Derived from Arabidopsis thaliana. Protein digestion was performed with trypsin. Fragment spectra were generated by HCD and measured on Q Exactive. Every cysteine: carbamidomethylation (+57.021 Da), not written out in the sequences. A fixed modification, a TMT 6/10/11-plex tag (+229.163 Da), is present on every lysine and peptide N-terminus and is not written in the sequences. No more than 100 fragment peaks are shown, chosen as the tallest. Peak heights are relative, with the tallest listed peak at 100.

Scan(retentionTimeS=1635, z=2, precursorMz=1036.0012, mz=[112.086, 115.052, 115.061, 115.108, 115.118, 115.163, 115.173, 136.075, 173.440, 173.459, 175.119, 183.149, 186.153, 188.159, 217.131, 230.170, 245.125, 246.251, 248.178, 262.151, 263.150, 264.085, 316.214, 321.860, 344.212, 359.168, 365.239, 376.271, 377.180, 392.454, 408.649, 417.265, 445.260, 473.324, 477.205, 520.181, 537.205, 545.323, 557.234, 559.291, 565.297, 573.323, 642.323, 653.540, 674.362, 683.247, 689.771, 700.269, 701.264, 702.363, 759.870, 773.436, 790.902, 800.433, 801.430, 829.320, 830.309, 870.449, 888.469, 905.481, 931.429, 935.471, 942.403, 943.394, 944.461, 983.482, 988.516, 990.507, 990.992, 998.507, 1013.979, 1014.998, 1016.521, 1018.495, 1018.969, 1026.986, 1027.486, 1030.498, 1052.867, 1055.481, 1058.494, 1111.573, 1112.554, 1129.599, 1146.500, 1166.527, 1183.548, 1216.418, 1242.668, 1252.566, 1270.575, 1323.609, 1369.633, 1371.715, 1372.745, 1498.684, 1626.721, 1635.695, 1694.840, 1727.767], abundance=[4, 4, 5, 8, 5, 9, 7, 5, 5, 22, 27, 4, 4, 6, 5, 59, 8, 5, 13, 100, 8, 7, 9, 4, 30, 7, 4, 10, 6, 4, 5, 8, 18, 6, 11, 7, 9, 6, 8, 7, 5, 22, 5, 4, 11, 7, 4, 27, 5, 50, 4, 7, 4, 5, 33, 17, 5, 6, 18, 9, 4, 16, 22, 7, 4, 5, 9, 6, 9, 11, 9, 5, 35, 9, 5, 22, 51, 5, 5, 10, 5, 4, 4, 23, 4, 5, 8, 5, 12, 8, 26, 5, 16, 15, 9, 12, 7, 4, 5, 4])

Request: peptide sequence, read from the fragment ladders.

Given a precursor m/z of 1036.0012 and a charge of 2+, the neutral mass equals 2069.988 Da.

y ions in order from the C-terminus, measured from water plus a proton (19.018):
y1 175.119: +156.101 = R
y2 262.151: +87.032 = S
y3 377.180: +115.029 = D
y4 537.205: +160.025 = C(+57.02)
y5 700.269: +163.064 = Y
y6 829.320: +129.051 = E
y7 942.403: +113.083 = L/I
y8 1055.481: +113.078 = L/I
y9 1183.548: +128.067 = Q
y10 1270.575: +87.027 = S
y11 1369.633: +99.058 = V
y12 1498.684: +129.051 = E
Spacing between the final y ion and MH+: 572.31 = residues left unassigned

Reading the b ions from the N-terminus, with a proton (1.007) as the start:
b1 344.212: +343.205 = N with the terminal +229.16
b2 445.260: +101.048 = T
b3 573.323: +128.063 = Q
b4 702.363: +129.040 = E
b5 801.430: +99.067 = V
b6 888.469: +87.039 = S
b7 1016.521: +128.052 = Q
b8 1129.599: +113.078 = L/I
b9 1242.668: +113.069 = L/I
b10 1371.715: +129.047 = E

Match = NTQEVSQILEYCDSR, mass (calc.) = 2069.989 Da. Note that the steps do not separate L from I.

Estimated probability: 0.99
Explained peaks: y1 +R at 175.119 | y2 +S at 262.151 | y3 +D at 377.180 | y4 +C at 537.205 | y5 +Y at 700.269 | y6 +E at 829.320 | y7 +L at 942.403 | y8 +I at 1055.481 | y9 +Q at 1183.548 | y10 +S at 1270.575 | y11 +V at 1369.633 | y12 +E at 1498.684 | y13 +Q at 1626.721 | y14 +T at 1727.767 | b1 +N at 344.212 | b2 +T at 445.260 | b3 +Q at 573.323 | b4 +E at 702.363 | b5 +V at 801.430 | b6 +S at 888.469 | b7 +Q at 1016.521 | b8 +I at 1129.599 | b9 +L at 1242.668 | b10 +E at 1371.715 | b12 +YC at 1694.840 | y2-NH3 at 245.125 | y3-H2O at 359.168 | y4-NH3 at 520.181 | y5-NH3 at 683.247 | y9-NH3 at 1166.527 | y10-H2O at 1252.566 | b6-H2O at 870.449 | b7-H2O at 998.507 | b8-H2O at 1111.573 | a1 at 316.214 | a2 at 417.265 | a3 at 545.323 | a4 at 674.362 | a5 at 773.436 | precursor-H2O^2+ at 1026.986 | precursor-NH3^2+ at 1027.486 | imm. R-NH3 at 112.086 | imm. Y at 136.075 | intact tag at 230.170